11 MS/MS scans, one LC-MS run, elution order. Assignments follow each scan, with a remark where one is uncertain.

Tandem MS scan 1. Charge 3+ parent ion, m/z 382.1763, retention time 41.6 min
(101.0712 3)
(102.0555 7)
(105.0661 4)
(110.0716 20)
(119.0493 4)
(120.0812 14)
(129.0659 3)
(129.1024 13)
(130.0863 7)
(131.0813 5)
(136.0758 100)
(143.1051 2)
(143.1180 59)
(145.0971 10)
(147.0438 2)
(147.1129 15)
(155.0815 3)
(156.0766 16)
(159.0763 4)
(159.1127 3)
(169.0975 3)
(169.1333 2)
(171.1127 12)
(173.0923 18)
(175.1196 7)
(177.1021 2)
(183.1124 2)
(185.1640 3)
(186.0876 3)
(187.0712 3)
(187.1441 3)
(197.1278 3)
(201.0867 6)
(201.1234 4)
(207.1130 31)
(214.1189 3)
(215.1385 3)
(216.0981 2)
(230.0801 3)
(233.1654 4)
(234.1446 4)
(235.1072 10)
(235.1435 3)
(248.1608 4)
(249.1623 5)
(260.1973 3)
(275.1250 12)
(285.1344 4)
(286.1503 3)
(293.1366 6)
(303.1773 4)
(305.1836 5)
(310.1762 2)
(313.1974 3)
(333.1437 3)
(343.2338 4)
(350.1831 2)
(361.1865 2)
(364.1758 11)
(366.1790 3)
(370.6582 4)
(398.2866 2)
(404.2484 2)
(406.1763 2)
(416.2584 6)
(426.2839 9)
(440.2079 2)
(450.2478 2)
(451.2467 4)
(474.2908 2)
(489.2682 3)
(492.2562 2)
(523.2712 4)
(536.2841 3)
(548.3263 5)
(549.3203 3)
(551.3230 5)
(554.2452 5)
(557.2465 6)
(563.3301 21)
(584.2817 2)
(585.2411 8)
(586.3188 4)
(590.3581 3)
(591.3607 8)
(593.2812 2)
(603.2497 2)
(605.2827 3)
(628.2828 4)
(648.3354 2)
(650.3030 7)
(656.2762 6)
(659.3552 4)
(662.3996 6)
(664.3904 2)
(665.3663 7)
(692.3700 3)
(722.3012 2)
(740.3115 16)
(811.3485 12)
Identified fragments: 156.0766 is y1 +H, 293.1366 is y2 +H, 440.2079 is y3 +F, 554.2452 is y4 +N, 740.3115 is y6 +GE, 370.6582 is y6(2+), 811.3485 is y7 +A, 406.1763 is y7(2+), 171.1127 is b2 +AV, 275.1250 is y2-H2O, 333.1437 is y5-H2O(2+), 722.3012 is y6-H2O, 143.1180 is a2, 102.0555 is immonium E, 110.0716 is immonium H, 120.0812 is immonium F, 136.0758 is immonium Y
What it could be:
* AVYAGENFHH: 0.95
PTMs: none
Precursor neutral mass: 1143.507 Da

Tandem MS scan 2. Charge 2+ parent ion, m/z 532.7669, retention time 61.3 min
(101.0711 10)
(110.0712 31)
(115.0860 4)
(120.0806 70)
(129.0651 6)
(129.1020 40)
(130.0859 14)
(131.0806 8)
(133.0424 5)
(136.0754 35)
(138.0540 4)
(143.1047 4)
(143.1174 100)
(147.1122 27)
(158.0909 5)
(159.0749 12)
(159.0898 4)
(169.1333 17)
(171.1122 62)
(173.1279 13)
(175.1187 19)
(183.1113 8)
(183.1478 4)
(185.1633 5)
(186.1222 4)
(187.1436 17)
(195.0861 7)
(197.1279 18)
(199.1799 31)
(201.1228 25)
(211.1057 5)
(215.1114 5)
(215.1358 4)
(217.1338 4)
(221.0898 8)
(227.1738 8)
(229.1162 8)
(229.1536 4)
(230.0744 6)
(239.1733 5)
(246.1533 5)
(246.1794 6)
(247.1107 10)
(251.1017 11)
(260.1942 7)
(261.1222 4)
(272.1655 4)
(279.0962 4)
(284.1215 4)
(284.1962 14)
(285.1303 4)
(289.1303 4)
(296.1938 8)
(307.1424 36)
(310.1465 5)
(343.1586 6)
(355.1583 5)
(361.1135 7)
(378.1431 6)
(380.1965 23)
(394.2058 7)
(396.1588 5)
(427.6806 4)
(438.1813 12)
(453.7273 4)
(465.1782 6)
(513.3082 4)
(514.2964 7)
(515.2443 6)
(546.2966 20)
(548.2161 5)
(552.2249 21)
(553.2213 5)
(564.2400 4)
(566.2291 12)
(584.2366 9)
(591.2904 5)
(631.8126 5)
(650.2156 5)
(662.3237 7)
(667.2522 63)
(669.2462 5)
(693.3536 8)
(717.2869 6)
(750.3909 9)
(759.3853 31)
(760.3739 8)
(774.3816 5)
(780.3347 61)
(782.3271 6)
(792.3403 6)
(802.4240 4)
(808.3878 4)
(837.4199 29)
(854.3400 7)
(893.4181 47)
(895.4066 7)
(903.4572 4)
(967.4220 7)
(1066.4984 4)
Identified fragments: 147.1122 is y1 +K, 260.1942 is y2 +L, 591.2904 is y5 +DES, 662.3237 is y6 +A, 759.3853 is y7 +P, 380.1965 is y7(2+), 453.7273 is y8(2+) +F, 159.0749 is b2 +SA, 129.1020 is y1-H2O, 130.0859 is y1-NH3, 131.0806 is a2, 120.0806 is immonium F
What it could be:
* SAFPADESLK: 0.80
Precursor neutral mass: 1063.519 Da

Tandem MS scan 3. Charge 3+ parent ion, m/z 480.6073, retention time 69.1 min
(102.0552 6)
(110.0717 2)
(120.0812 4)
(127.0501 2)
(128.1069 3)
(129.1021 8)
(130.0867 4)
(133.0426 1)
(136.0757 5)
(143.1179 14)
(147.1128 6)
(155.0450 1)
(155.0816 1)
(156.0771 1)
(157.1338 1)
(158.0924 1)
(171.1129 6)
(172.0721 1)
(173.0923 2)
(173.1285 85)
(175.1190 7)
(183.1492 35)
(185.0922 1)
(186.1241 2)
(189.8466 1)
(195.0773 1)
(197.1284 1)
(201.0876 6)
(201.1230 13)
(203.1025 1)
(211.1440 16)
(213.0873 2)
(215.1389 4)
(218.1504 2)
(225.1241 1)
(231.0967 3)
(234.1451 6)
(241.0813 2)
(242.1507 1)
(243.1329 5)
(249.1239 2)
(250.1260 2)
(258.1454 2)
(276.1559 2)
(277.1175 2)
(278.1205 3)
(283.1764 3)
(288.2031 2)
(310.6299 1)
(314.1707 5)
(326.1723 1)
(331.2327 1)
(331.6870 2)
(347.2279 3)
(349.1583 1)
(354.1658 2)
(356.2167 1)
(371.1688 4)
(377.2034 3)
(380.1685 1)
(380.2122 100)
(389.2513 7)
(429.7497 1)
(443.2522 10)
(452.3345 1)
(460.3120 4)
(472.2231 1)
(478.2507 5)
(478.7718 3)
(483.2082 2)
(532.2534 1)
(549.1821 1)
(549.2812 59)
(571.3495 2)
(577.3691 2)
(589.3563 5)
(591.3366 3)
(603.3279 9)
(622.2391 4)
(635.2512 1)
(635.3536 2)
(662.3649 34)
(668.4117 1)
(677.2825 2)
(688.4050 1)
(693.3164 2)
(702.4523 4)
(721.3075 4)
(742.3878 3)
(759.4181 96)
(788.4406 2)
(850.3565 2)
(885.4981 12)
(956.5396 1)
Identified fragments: 175.1190 is y1 +R, 603.3279 is y5, 788.4406 is y7 +GK, 885.4981 is y8 +P, 443.2522 is y8(2+), 956.5396 is y9 +A, 478.7718 is y9(2+), 635.3536 is y12(2+) +AEL, 171.1129 is b2 +GL, 242.1507 is b3 +A, 158.0924 is y1-NH3, 143.1179 is a2, 102.0552 is immonium E
What it could be:
* GLAELAPGKPVTMR: 0.80
Precursor neutral mass: 1438.800 Da

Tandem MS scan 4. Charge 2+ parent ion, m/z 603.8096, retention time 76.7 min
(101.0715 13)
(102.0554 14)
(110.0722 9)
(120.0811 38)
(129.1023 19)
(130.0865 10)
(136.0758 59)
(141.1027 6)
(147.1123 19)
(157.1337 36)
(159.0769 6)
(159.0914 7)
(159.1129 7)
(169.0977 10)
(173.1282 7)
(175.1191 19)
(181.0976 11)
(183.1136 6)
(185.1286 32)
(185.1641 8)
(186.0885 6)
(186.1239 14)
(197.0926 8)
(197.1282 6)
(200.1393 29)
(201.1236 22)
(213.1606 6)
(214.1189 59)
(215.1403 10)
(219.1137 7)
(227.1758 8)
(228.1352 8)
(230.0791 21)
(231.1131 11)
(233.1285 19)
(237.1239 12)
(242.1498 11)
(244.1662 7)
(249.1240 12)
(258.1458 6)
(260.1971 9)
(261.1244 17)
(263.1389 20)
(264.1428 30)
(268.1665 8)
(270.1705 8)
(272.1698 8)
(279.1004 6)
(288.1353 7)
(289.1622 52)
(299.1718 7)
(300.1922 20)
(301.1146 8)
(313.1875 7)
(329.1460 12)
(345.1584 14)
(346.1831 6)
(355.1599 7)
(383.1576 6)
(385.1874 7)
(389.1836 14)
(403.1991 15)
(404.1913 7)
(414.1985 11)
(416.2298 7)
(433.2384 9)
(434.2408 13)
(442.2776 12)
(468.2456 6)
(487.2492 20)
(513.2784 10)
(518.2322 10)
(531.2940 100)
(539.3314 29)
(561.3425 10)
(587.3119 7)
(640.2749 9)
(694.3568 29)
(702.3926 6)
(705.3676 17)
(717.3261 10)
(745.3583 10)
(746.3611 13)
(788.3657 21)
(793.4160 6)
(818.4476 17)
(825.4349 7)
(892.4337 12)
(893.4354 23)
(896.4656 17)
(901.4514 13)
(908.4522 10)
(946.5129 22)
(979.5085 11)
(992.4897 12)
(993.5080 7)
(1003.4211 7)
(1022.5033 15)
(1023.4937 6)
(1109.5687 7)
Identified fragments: 147.1123 is y1 +K, 434.2408 is y3 +PW[Trp->Kynurenin], 531.2940 is y4 +P, 694.3568 is y5 +Y, 908.4522 is y7 +DV, 1022.5033 is y8 +N, 185.1286 is b2 +LA, 299.1718 is b3 +N, 414.1985 is b4 +D, 129.1023 is y1-H2O, 130.0865 is y1-NH3, 416.2298 is y3-H2O, 157.1337 is a2, 301.1146 is int AND, 329.1460 is int NDV, 385.1874 is int PPW[Trp->Kynurenin], 136.0758 is immonium Y, 159.0914 is immonium W
What it could be:
* LANDVYPPW[Trp->Kynurenin]K: 0.90
PTMs: oxidation to kynurenine on W9
Precursor neutral mass: 1205.605 Da

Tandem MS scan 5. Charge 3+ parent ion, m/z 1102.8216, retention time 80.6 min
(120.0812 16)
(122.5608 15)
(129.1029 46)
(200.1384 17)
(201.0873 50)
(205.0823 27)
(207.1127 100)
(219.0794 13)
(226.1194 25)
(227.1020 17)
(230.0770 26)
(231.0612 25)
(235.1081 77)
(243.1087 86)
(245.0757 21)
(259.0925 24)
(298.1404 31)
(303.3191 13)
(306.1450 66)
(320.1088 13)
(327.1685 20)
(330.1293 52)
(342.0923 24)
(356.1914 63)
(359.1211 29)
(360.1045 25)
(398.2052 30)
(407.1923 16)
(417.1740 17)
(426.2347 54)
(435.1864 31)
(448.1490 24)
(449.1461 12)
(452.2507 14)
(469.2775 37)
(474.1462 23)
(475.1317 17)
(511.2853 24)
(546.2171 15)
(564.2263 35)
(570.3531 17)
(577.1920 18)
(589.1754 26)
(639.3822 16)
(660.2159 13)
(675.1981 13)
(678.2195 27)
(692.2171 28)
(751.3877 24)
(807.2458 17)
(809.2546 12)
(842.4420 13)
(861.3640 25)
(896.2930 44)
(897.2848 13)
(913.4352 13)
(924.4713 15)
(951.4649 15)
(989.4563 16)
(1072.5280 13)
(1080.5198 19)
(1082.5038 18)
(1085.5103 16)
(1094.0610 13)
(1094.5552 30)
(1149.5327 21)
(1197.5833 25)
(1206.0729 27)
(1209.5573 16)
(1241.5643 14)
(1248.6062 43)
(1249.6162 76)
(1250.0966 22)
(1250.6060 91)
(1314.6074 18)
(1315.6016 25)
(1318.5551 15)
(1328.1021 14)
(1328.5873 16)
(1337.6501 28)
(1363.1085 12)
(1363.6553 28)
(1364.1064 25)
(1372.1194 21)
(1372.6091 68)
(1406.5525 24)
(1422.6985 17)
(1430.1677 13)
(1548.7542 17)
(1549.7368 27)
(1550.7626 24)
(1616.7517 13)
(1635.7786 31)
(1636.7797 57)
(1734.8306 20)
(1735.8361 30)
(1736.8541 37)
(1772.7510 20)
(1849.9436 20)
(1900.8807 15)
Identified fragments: 205.0823 is y2 +DA, 320.1088 is y3 +D, 449.1461 is y4 +E, 678.2195 is y6 +ND, 809.2546 is y7 +M, 896.2930 is y8 +S, 1406.5525 is y13, 235.1081 is b2 +SF, 306.1450 is b3 +A, 435.1864 is b4 +E, 564.2263 is b5 +E, 861.3640 is b8 +PEA, 989.4563 is b9 +K, 1314.6074 is b12 +PEV, 1772.7510 is b16, 1900.8807 is b17 +K, 1149.5327 is b21(2+), 1206.0729 is b22(2+) +I, 1249.6162 is b23(2+) +S, 1372.1194 is b25(2+) +MN, 660.2159 is y6-H2O, 1363.1085 is y25-H2O(2+), 417.1740 is b4-H2O, 546.2171 is b5-H2O, 1197.5833 is b22-NH3(2+), 1363.6553 is b25-NH3(2+), 207.1127 is a2, 407.1923 is a4, 298.1404 is int PEA, 330.1293 is int AEE, 342.0923 is int DED-H2O, 359.1211 is int NDE, 360.1045 is int DED, 398.2052 is int PQTA, 426.2347 is int PEAK, 448.1490 is int SMND, 474.1462 is int NDED, 475.1317 is int DEDD, 511.2853 is int PQTAI, 120.0812 is immonium F, 1315.6016 is b12 iso1
What it could be:
* SFAEEPEAKPEVAEEEKPQTAISMNDEDDA: 0.99
PTMs: none
Precursor neutral mass: 3305.443 Da

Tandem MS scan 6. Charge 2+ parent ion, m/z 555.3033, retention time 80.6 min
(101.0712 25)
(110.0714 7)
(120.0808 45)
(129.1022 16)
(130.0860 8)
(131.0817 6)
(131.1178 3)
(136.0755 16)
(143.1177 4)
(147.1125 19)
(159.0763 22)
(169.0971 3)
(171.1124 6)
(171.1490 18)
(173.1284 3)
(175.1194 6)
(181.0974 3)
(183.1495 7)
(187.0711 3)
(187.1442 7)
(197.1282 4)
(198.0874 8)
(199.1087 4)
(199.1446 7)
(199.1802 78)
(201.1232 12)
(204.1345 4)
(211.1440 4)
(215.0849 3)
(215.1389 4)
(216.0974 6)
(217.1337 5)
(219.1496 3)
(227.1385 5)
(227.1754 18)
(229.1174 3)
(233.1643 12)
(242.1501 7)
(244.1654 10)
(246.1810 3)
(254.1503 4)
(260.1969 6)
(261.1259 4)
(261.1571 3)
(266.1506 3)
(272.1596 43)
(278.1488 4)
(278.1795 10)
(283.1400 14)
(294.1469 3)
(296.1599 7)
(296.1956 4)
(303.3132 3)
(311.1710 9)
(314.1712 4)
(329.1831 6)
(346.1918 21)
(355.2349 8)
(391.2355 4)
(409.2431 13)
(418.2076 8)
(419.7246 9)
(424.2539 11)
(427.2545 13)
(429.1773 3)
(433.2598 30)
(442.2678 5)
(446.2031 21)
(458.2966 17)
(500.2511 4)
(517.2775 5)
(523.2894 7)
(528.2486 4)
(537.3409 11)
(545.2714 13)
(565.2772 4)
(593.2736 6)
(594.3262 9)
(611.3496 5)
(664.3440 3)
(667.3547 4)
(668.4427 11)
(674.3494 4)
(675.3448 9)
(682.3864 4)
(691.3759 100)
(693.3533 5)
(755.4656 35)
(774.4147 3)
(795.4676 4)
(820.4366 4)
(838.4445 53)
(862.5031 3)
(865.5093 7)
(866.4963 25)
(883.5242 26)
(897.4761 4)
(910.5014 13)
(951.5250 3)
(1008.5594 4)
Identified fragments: 147.1125 is y1 +K, 246.1810 is y2 +V, 409.2431 is y3 +Y, 523.2894 is y4 +N, 594.3262 is y5 +A, 691.3759 is y6 +P, 346.1918 is y6(2+), 838.4445 is y7 +F, 419.7246 is y7(2+), 951.5250 is y8 +I, 1008.5594 is y9 +G, 159.0763 is b2 +TG, 272.1596 is b3 +I, 129.1022 is y1-H2O, 130.0860 is y1-NH3, 391.2355 is y3-H2O, 674.3494 is y6-NH3, 254.1503 is b3-H2O, 131.0817 is a2, 244.1654 is a3, 283.1400 is int PAN, 446.2031 is int PANY, 545.2714 is int PANYV, 120.0808 is immonium F, 136.0755 is immonium Y
What it could be:
* TGIFPANYVK: 0.99
PTMs: none
Precursor neutral mass: 1108.592 Da

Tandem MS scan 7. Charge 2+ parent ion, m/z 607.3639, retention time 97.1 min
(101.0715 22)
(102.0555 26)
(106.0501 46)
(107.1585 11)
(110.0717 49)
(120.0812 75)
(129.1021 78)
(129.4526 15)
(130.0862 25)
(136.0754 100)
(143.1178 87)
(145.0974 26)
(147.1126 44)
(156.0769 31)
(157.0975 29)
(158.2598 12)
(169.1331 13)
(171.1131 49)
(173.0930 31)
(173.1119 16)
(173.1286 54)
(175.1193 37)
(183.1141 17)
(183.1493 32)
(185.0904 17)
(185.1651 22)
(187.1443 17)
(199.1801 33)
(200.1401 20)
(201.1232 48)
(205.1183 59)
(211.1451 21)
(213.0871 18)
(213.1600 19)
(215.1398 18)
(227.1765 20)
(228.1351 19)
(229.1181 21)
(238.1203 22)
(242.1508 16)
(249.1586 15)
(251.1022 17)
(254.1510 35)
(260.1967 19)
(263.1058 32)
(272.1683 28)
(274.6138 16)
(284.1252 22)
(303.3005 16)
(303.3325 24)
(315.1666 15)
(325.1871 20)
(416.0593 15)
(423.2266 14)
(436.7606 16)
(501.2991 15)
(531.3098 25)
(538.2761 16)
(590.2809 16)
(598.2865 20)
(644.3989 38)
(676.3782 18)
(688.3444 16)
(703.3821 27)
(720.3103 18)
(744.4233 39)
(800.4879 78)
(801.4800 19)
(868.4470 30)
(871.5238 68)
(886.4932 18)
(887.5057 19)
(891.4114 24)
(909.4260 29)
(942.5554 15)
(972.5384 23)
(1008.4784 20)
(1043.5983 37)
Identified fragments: 147.1126 is y1 +K, 260.1967 is y2 +I, 531.3098 is y5 +GDV, 644.3989 is y6 +L, 800.4879 is y8 +GV, 871.5238 is y9 +A, 942.5554 is y10 +A, 1043.5983 is y11 +T, 171.1131 is b2 +AV, 129.1021 is y1-H2O, 130.0862 is y1-NH3, 254.1510 is b3-H2O, 325.1871 is b4-H2O, 143.1178 is a2, 228.1351 is int AGV
What it could be:
* AVTAAGVLGDVIK: 0.99
PTMs: none
Precursor neutral mass: 1212.713 Da

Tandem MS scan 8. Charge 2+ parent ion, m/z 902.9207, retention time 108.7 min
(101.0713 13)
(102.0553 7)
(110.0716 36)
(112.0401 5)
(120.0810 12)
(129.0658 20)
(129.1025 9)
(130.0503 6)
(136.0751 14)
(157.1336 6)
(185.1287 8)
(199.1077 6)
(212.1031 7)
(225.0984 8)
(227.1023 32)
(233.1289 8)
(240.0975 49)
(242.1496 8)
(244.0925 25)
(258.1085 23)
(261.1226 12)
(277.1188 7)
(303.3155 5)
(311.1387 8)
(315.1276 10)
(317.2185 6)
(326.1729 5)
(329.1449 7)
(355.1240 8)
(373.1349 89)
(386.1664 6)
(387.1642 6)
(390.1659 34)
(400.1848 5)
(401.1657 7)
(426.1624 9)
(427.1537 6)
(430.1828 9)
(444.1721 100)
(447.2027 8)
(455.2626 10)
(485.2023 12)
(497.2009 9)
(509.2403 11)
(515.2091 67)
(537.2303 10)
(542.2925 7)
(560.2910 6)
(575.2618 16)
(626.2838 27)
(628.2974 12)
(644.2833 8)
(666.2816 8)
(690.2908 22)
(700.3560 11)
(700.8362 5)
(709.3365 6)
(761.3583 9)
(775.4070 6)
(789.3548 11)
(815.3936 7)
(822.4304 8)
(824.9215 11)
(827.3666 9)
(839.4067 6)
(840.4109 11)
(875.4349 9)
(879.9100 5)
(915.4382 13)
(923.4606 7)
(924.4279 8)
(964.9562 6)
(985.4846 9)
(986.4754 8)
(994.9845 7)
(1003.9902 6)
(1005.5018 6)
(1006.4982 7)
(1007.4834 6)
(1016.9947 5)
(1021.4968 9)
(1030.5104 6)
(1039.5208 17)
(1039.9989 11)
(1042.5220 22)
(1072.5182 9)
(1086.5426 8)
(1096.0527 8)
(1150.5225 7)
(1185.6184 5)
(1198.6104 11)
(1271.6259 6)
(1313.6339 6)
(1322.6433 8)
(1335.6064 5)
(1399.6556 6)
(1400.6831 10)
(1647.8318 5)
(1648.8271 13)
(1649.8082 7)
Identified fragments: 317.2185 is y3 +GLK, 822.4304 is y7, 985.4846 is y8 +Y, 1042.5220 is y9 +G, 1198.6104 is y11 +GV, 1313.6339 is y12 +D, 1400.6831 is y13 +S, 700.8362 is y13(2+), 258.1085 is b2 +EQ, 129.1025 is y1-H2O, 240.0975 is b2-H2O, 387.1642 is b3-H2O, 102.0553 is a1, 101.0713 is immonium Q, 120.0810 is immonium F, 136.0751 is immonium Y
What it could be:
* EQFSDGVGYSW[Trp->Kynurenin]IDGLK: 0.35
Precursor neutral mass: 1803.827 Da

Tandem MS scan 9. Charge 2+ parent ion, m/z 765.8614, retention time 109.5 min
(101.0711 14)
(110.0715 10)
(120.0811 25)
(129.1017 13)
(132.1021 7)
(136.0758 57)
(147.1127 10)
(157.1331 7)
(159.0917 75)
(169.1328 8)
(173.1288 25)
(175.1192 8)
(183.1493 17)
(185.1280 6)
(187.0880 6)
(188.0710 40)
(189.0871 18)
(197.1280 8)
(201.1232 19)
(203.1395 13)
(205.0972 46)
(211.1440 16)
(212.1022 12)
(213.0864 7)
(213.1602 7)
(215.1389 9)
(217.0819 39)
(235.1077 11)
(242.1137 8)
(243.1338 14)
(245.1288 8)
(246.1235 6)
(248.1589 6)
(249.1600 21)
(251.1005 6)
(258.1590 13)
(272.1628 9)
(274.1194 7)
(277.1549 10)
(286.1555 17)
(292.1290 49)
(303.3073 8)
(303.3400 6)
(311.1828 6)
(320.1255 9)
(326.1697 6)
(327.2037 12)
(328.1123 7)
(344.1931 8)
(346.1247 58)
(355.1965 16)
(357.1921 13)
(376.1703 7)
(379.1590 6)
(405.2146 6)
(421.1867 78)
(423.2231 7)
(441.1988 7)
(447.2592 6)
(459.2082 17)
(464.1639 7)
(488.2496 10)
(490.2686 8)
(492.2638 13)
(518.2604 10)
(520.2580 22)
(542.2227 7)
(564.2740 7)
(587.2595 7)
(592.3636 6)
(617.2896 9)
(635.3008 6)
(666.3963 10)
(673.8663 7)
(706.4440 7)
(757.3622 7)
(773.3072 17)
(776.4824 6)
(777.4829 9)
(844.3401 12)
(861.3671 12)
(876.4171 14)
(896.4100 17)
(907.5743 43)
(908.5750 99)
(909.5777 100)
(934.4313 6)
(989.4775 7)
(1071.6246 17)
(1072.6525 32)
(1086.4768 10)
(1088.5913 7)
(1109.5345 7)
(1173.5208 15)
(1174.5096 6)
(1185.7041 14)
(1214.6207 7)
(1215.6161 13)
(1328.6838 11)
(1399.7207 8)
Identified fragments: 205.0972 is y1 +W, 292.1290 is y2 +S, 379.1590 is y3 +S, 542.2227 is y4 +Y, 896.4100 is y8, 277.1549 is b2 +LY, 405.2146 is b3 +Q, 635.3008 is b5 +TE, 876.4171 is b8 +PSG, 989.4775 is b9 +I, 187.0880 is y1-H2O, 274.1194 is y2-H2O, 488.2496 is b4-H2O, 617.2896 is b5-H2O, 249.1600 is a2, 242.1137 is int PSG, 355.1965 is int PSGI, 518.2604 is int PSGIY, 101.0711 is immonium Q, 136.0758 is immonium Y, 159.0917 is immonium W
What it could be:
* LYQTEPSGIYSSW: 0.99
PTMs: none
Precursor neutral mass: 1529.708 Da

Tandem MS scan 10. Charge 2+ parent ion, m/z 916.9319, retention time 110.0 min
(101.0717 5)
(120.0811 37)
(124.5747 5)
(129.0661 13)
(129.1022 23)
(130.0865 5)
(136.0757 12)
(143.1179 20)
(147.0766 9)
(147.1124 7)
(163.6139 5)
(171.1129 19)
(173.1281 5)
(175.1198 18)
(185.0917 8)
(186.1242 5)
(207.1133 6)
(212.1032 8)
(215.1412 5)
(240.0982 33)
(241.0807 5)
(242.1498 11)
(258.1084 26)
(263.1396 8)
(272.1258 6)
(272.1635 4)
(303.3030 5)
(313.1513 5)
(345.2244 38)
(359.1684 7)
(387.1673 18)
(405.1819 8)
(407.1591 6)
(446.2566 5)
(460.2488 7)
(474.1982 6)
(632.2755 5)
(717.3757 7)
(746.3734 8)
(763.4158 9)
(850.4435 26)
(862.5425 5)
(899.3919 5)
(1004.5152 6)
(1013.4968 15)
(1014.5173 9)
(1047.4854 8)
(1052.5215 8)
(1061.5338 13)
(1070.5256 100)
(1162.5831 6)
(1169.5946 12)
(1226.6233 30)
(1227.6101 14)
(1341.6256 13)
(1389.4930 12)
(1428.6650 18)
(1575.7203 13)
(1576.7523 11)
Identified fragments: 175.1198 is y1 +R, 345.2244 is y3 +GL, 460.2488 is y4 +D, 763.4158 is y6 +W[Trp->Kynurenin]I, 850.4435 is y7 +S, 1013.4968 is y8 +Y, 1070.5256 is y9 +G, 1169.5946 is y10 +V, 1226.6233 is y11 +G, 1341.6256 is y12 +D, 1428.6650 is y13 +S, 1575.7203 is y14 +F, 258.1084 is b2 +EQ, 405.1819 is b3 +F, 746.3734 is y6-NH3, 1052.5215 is y9-H2O, 240.0982 is b2-H2O, 241.0807 is b2-NH3, 387.1673 is b3-H2O, 474.1982 is b4-H2O, 143.1179 is int GL-CO, 171.1129 is int GL, 272.1258 is int DGV, 407.1591 is int FSDG, 101.0717 is immonium Q, 120.0811 is immonium F, 136.0757 is immonium Y
What it could be:
* EQFSDGVGYSW[Trp->Kynurenin]IDGLR: 0.85
PTMs: oxidation to kynurenine on W11
Precursor neutral mass: 1831.849 Da

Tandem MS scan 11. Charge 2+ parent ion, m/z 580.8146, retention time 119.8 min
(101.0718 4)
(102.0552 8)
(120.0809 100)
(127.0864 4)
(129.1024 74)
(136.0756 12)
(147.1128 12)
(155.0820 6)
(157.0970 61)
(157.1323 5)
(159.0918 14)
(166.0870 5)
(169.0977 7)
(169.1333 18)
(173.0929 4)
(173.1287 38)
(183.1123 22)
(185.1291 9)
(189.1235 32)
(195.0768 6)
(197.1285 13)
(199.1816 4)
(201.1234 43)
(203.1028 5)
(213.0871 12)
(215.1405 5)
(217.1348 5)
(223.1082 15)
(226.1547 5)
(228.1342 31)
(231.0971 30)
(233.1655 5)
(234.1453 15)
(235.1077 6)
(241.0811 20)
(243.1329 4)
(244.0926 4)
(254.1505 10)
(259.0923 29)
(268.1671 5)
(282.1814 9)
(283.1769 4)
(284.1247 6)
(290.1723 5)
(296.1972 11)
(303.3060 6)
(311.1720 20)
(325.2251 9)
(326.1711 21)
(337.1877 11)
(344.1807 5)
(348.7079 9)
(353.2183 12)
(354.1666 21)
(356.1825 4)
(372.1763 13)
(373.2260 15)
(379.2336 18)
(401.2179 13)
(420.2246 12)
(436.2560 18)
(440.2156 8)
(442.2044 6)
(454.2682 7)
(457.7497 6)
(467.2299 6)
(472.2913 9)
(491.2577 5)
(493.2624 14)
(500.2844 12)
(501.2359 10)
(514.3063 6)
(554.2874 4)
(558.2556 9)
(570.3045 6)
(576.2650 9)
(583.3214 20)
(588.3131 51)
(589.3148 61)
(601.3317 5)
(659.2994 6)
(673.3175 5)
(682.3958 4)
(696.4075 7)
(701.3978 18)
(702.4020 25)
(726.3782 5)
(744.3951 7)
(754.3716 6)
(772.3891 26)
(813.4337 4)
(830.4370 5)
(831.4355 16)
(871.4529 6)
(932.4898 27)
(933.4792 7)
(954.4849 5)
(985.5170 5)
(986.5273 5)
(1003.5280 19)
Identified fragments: 189.1235 is y2 +VA, 290.1723 is y3 +T, 259.0923 is b2 +EE, 372.1763 is b3 +I, 576.2650 is b5 +FG, 673.3175 is b6 +P, 772.3891 is b7 +V, 871.4529 is b8 +V, 241.0811 is b2-H2O, 354.1666 is b3-H2O, 501.2359 is b4-H2O, 558.2556 is b5-H2O, 754.3716 is b7-H2O, 954.4849 is b9-H2O, 102.0552 is a1, 231.0971 is a2, 344.1807 is a3, 744.3951 is a7, 254.1505 is int GPV, 296.1972 is int PVV, 353.2183 is int GPVV, 401.2179 is int FGPV, 120.0809 is immonium F
What it could be:
* EEIFGPVVTVA: 0.99
PTMs: none
Precursor neutral mass: 1159.615 Da

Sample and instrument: Peptides were produced with trypsin as the protease. Precursor fragmentation: HCD.